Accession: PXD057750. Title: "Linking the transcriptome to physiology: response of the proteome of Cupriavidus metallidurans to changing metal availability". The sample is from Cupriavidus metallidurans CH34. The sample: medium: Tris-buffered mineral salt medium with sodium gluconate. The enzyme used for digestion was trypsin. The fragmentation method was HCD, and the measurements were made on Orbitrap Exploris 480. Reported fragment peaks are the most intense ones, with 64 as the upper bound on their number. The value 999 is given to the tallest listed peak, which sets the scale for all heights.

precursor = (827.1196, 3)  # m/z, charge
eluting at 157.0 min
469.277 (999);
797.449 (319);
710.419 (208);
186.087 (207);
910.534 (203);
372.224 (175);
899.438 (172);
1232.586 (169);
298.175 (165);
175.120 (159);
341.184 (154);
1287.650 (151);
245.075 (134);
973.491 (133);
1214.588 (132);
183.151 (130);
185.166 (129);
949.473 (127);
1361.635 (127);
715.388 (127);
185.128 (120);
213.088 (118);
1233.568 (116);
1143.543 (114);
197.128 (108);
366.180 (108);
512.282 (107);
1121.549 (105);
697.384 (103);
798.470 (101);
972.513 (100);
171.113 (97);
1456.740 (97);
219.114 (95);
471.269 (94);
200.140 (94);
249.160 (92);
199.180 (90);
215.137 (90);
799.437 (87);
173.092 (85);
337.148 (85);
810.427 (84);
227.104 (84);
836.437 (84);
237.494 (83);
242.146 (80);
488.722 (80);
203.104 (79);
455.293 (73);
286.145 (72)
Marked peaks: 372.224 y4, 469.277 y5, 710.419 y8, 797.449 y9, 910.534 y10, 203.104 b2, 715.388 b7, 1456.740 b14, 200.140 y2-18, 298.175 b3-18, 697.384 b7-18
Peptide candidates: {"TTIASQIGQQLADEIISGALPPGAK": 0.90}
Monoisotopic mass: 2478.3330 Da; Bonds covered: 8 of 24; Protein's organism: Cupriavidus metallidurans; Observed mass: 2478.337 Da